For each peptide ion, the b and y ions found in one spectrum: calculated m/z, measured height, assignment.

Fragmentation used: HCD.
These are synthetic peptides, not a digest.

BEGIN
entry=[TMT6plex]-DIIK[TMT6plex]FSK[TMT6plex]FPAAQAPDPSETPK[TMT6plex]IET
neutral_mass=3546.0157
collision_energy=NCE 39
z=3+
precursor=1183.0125
|| m/z || rel_int || Ion ||
|| 816.503 || 1.00 || y5 ||
|| 760.494 || 0.55 || b7 2+ ||
|| 834.029 || 0.52 || b8 2+ ||
|| 1230.678 || 0.51 || y9 ||
|| 345.197 || 0.48 || b1 ||
|| 1017.621 || 0.39 || b12 2+ ||
|| 918.074 || 0.35 || b10 2+ ||
|| 458.281 || 0.31 || b2 ||
|| 917.551 || 0.30 || y6 ||
|| 953.592 || 0.27 || b11 2+ ||
|| 928.623 || 0.26 || b4 ||
|| 571.365 || 0.22 || b3 ||
|| 1053.140 || 0.14 || b13 2+ ||
|| 1159.180 || 0.13 || b15 2+ ||
|| 1442.758 || 0.13 || y11 ||
|| 1075.692 || 0.12 || b5 ||
|| 882.555 || 0.08 || b9 2+ ||
|| 1162.724 || 0.08 || b6 ||
|| 719.450 || 0.06 || y4 ||
|| 1046.593 || 0.06 || y7 ||
|| 1133.625 || 0.06 || y8 ||
|| 1519.982 || 0.06 || b7 ||
|| 464.815 || 0.05 || b4 2+ ||
|| 1667.050 || 0.05 || b8 ||
|| 459.279 || 0.04 || y6 2+ ||
|| 538.349 || 0.04 || b5 2+ ||
|| 1345.705 || 0.04 || y10 ||
|| 615.843 || 0.03 || y9 2+ ||
|| 1513.795 || 0.03 || y12 ||
|| 721.882 || 0.02 || y11 2+ ||
END

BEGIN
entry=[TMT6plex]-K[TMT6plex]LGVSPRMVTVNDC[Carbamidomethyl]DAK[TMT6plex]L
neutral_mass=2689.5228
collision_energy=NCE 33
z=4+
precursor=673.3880
|| m/z || rel_int || Ion ||
|| 619.366 || 1.00 || b13 3+ ||
|| 711.052 || 0.51 || b15 3+ ||
|| 560.397 || 0.50 || y3 ||
|| 489.360 || 0.37 || y2 ||
|| 675.424 || 0.35 || y4 ||
|| 581.023 || 0.23 || b12 3+ ||
|| 835.455 || 0.22 || y5 ||
|| 672.709 || 0.16 || b14 3+ ||
|| 543.009 || 0.12 || b11 3+ ||
|| 928.545 || 0.12 || b13 2+ ||
|| 294.218 || 0.11 || b1 2+ ||
|| 509.986 || 0.10 || b10 3+ ||
|| 871.032 || 0.10 || b12 2+ ||
|| 764.476 || 0.09 || b10 2+ ||
|| 814.010 || 0.09 || b11 2+ ||
|| 350.760 || 0.08 || b2 2+ ||
|| 379.270 || 0.07 || b3 2+ ||
|| 428.805 || 0.07 || b4 2+ ||
|| 734.731 || 0.07 || b16 3+ ||
|| 472.321 || 0.06 || b5 2+ ||
|| 950.481 || 0.06 || y6 ||
|| 1066.074 || 0.06 || b15 2+ ||
|| 399.601 || 0.05 || b7 3+ ||
|| 1064.524 || 0.05 || y7 ||
|| 132.102 || 0.04 || y1 ||
|| 418.231 || 0.04 || y5 2+ ||
|| 713.952 || 0.04 || b9 2+ ||
|| 996.016 || 0.03 || y16 2+ ||
|| 443.281 || 0.02 || b8 3+ ||
|| 476.304 || 0.02 || b9 3+ ||
|| 598.898 || 0.02 || b7 2+ ||
|| 853.817 || 0.02 || b17 3+ ||
|| 917.971 || 0.02 || y14 2+ ||
|| 967.505 || 0.02 || y15 2+ ||
|| 1052.558 || 0.02 || y17 2+ ||
|| 1101.592 || 0.02 || b16 2+ ||
|| 532.766 || 0.01 || y7 2+ ||
|| 1008.560 || 0.01 || b14 2+ ||
END

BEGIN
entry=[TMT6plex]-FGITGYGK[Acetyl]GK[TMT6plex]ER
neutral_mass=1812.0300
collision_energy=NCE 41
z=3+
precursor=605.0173
|| m/z || rel_int || Ion ||
|| 175.119 || 1.00 || y1 ||
|| 434.260 || 0.91 || b2 ||
|| 705.413 || 0.65 || b5 ||
|| 547.344 || 0.64 || b3 ||
|| 718.907 || 0.59 || y11 2+ ||
|| 377.239 || 0.51 || b1 ||
|| 633.854 || 0.39 || y9 2+ ||
|| 648.392 || 0.35 || b4 ||
|| 1266.700 || 0.33 || y9 ||
|| 819.966 || 0.30 || b11 2+ ||
|| 945.568 || 0.26 || y6 ||
|| 1165.653 || 0.24 || y8 ||
|| 718.441 || 0.20 || y4 ||
|| 583.330 || 0.18 || y8 2+ ||
|| 868.477 || 0.15 || b6 ||
|| 925.498 || 0.15 || b7 ||
|| 473.288 || 0.12 || y6 2+ ||
|| 690.396 || 0.11 || y10 2+ ||
|| 1108.631 || 0.11 || y7 ||
|| 554.819 || 0.10 || y7 2+ ||
|| 359.724 || 0.09 || y4 2+ ||
|| 444.777 || 0.09 || y5 2+ ||
|| 304.162 || 0.08 || y2 ||
|| 888.546 || 0.07 || y5 ||
|| 1436.806 || 0.07 || y11 ||
|| 755.445 || 0.06 || b10 2+ ||
|| 1095.604 || 0.06 || b8 ||
|| 331.213 || 0.04 || y3 2+ ||
|| 1152.625 || 0.04 || b9 ||
END